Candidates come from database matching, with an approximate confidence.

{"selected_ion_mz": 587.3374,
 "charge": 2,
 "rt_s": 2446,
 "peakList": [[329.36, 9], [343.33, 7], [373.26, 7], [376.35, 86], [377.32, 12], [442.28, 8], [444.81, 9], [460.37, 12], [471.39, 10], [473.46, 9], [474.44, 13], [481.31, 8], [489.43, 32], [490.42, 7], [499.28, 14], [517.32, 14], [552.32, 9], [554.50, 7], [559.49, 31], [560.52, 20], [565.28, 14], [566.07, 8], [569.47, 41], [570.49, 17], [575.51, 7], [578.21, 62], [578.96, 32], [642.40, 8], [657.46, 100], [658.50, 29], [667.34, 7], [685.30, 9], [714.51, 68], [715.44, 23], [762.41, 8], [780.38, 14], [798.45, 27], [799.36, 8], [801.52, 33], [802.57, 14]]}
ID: LGDSSGPALK(tmt), near certain
Precursor mass error: -0.1 ppm
Bonds covered: 6 of 9
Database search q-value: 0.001
Protein: Septin-9 (SEPTIN9, Q9UHD8)
Position in protein: 19-28
Protein's organism: Homo sapiens
Observed mass: 1172.660 Da
What each peak is:
  373.26 b4+
  376.35 y1+
  377.32 y1+ iso1
  442.28 b5-H2O+
  444.81 y7++
  460.37 b5+
  471.39 y2-H2O+
  489.43 y2+
  490.42 y2+ iso1
  499.28 b6-H2O+
  517.32 b6+
  578.21 prec-H2O++
  657.46 y4+
  658.50 y4+ iso1
  667.34 b8-H2O+
  685.30 b8+
  714.51 y5+
  715.44 y5+ iso1
  780.38 b9-H2O+
  798.45 b9+
  799.36 b9+ iso1
  801.52 y6+
  802.57 y6+ iso1

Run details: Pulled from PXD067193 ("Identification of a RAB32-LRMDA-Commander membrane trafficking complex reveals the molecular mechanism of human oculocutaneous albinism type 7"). This sample is of Homo sapiens origin. The sample: material: GFP-trap pulldown from cultured cells; treatment: GFP-trap pull-down; method: TMT 10plex, high-pH fractionated, SPS-MS3, Proteome Discoverer result file. Proteins were cut into peptides with trypsin. Which fragmentation method? CID. The fragment scans are low resolution (about ±0.5 m/z).